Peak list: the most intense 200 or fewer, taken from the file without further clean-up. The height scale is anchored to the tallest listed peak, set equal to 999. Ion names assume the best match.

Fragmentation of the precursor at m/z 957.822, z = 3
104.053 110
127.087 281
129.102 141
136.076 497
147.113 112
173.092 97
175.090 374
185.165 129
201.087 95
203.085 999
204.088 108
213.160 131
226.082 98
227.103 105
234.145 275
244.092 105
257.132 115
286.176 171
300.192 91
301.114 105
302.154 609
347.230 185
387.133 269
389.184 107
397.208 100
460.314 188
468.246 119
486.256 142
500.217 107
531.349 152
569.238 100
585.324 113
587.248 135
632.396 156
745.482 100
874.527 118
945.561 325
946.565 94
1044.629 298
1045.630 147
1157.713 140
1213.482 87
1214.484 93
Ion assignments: b2 203.09, b3 302.15, Y immonium 136.08, a2 175.09, y9 945.56, y10 1044.63, y2 234.15, int. PEC[Carbamidomethyl] 387.13, y4 460.31, y3 347.23, int. ITA 286.18, y6 632.40, y5 531.35, y10 M+1 1045.63, y1-H2O 129.10, y11 1157.71, int. PEC[Carbamidomethyl]LS 587.25, int. VI 213.16, int. VI-CO 185.17, y8 874.53, y1 147.11, M immonium 104.05, b2 M+1 204.09, int. PEC[Carbamidomethyl]L 500.22, int. GNE 301.11, int. PE 227.10, int. NE 244.09, y7 745.48, int. NE-H2O 226.08, int. TA 173.09, int. AE 201.09, y9 M+1 946.57, int. VIS 300.19
Best candidate: AMVISPEC[Carbamidomethyl]LSYYGNEIVAEITALLSK (very high, 99%)
PTMs: carbamidomethylation on C8
Monoisotopic mass: 2870.4446 Da
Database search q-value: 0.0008
Protein: Androgen-binding protein (Scgb2b24, D2XZ44)
Residues: 83-108
Order not fixed by the main ion series: A1-M2, I4-E15

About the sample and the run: Sample from Rattus norvegicus. Sample details: method: nanoLC-MS/MS, data-dependent acquisition, label-free. The protease used was trypsin.